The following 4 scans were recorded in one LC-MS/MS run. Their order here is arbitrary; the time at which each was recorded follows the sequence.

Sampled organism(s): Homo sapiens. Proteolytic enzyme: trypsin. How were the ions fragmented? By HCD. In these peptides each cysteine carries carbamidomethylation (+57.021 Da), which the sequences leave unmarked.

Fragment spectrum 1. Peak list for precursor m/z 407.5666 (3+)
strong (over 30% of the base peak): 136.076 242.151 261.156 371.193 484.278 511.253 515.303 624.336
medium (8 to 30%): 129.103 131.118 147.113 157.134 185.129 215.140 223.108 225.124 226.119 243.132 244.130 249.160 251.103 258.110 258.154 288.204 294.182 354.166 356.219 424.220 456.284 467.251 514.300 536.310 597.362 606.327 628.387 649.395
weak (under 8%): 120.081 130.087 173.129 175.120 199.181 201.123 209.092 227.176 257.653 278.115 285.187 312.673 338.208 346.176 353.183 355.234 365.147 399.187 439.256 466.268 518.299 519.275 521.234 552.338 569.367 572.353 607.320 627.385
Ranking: {"LQELILSYNK": 0.99}
Peak identities: 511.253 [y4] | 371.193 [b3] | 484.278 [b4] | 242.151 [b2] | 624.336 [y5] | 261.156 [y2] | 136.076 [imm. Y] | 424.220 [y3] | 129.103 [y1-H2O] | 223.108 [int. SY-CO] | 225.124 [b2-NH3] | 244.130 [y2-NH3] | 147.113 [y1] | 456.284 [a4] | 467.251 [b4-NH3] | 354.166 [b3-NH3] | 606.327 [y5-H2O] | 356.219 [int. ELI] | 258.110 [int. QE] | 251.103 [int. SY] | 597.362 [b5] | 569.367 [a5] | 199.181 [int. LI-CO] | 201.123 [int. LS] | 353.183 [b3-H2O] | 227.176 [int. LI] | 130.087 [y1-NH3] | 312.673 [y5 2+] | 278.115 [int. YN] | 466.268 [b4-H2O] | 365.147 [int. SYN] | 338.208 [int. ELI-H2O] | 173.129 [int. LS-CO]
RT (min): 41.0

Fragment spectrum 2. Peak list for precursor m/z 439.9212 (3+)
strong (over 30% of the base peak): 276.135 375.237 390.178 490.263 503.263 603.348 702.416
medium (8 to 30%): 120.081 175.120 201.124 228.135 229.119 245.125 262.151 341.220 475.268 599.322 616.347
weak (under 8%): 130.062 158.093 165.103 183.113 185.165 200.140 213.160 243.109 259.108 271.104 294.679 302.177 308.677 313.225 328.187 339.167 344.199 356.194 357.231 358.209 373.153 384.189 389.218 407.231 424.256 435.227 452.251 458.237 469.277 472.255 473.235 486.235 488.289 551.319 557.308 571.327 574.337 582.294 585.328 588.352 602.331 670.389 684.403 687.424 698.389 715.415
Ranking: {"FQNLIVLDLSR": 0.99}
Peak identities: 490.263 [y4] | 603.348 [y5] | 375.237 [y3] | 702.416 [y6] | 503.263 [b4] | 390.178 [b3] | 276.135 [b2] | 475.268 [a4] | 616.347 [b5] | 262.151 [y2] | 175.120 [y1] | 341.220 [int. NLI] | 120.081 [imm. F] | 599.322 [b5-NH3] | 229.119 [int. LD] | 245.125 [y2-NH3] | 201.124 [int. LS] | 228.135 [int. NL] | 185.165 [int. IV-CO] | 356.194 [int. QNL] | 588.352 [a5] | 715.415 [b6] | 486.235 [b4-NH3] | 213.160 [int. IV] | 698.389 [b6-NH3] | 328.187 [int. VLD] | 473.235 [y4-NH3] | 259.108 [b2-NH3] | 302.177 [y5 2+] | 243.109 [int. QN] | 200.140 [int. NL-CO] | 358.209 [y3-NH3] | 373.153 [b3-NH3] | 472.255 [y4-H2O] | 158.093 [y1-NH3] | 469.277 [int. QNLI] | 183.113 [int. LS-H2O] | 684.403 [y6-H2O] | 687.424 [a6]
RT (min): 50.5

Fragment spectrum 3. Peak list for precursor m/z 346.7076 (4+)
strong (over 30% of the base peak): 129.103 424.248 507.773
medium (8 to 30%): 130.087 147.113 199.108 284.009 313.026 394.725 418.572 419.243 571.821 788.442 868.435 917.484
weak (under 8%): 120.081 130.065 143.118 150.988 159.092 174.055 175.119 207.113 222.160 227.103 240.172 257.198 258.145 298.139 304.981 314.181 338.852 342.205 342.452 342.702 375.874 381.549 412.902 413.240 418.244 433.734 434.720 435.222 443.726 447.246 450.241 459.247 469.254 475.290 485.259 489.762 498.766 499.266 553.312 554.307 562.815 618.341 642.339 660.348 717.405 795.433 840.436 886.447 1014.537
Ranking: {"LKKPEAVRWEK": 0.99}
Peak identities: 507.773 [y8 2+] | 129.103 [y1-H2O] | 424.248 [y10 3+] | 571.821 [y9 2+] | 788.442 [y6] | 147.113 [y1] | 130.087 [y1-NH3] | 917.484 [y7] | 394.725 [y6 2+] | 199.108 [int. PE-CO] | 381.549 [y9 3+] | 227.103 [int. PE] | 562.815 [y9-H2O 2+] | 257.198 [int. KK] | 1014.537 [y8] | 499.266 [y8-H2O 2+ iso1] | 342.702 [precursor-NH3 4+ iso1] | 338.852 [y8 3+] | 498.766 [y8-H2O 2+] | 413.240 [b10 3+] | 450.241 [y7-H2O 2+] | 459.247 [y7 2+] | 298.139 [int. PEA] | 342.205 [precursor-H2O 4+] | 717.405 [y5] | 258.145 [y2-H2O] | 342.452 [precursor-NH3 4+] | 159.092 [imm. W] | 553.312 [int. PEAVR] | 618.341 [y4]
RT (min): 28.0

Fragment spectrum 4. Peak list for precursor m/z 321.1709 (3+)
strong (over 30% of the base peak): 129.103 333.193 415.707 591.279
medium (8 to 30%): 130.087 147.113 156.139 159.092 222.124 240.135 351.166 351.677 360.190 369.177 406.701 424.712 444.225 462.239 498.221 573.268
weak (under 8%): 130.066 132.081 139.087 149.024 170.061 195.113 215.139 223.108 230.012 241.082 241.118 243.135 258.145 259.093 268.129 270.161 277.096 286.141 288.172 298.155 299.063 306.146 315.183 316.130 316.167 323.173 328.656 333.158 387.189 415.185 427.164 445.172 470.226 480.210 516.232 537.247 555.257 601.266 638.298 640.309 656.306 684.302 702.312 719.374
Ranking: {"IEKEEWK": 0.99}
Peak identities: 415.707 [y6-H2O 2+] | 129.103 [y1-H2O] | 333.193 [y2] | 591.279 [y4] | 240.135 [int. EK-H2O] | 147.113 [y1] | 424.712 [y6 2+] | 360.190 [y5 2+] | 573.268 [y4-H2O] | 159.092 [imm. W] | 130.087 [y1-NH3] | 444.225 [y3-H2O] | 351.677 [y5-NH3 2+] | 369.177 [int. EKE-H2O] | 462.239 [y3] | 316.167 [y2-NH3] | 223.108 [y3-NH3 2+] | 259.093 [int. EE] | 215.139 [a2] | 387.189 [int. EKE] | 719.374 [y5] | 315.183 [y2-H2O] | 516.232 [int. EKEE] | 258.145 [int. EK] | 243.135 [b2] | 241.082 [int. EE-H2O] | 445.172 [int. EEW] | 316.130 [int. EW] | 427.164 [int. EEW-H2O]
RT (min): 25.8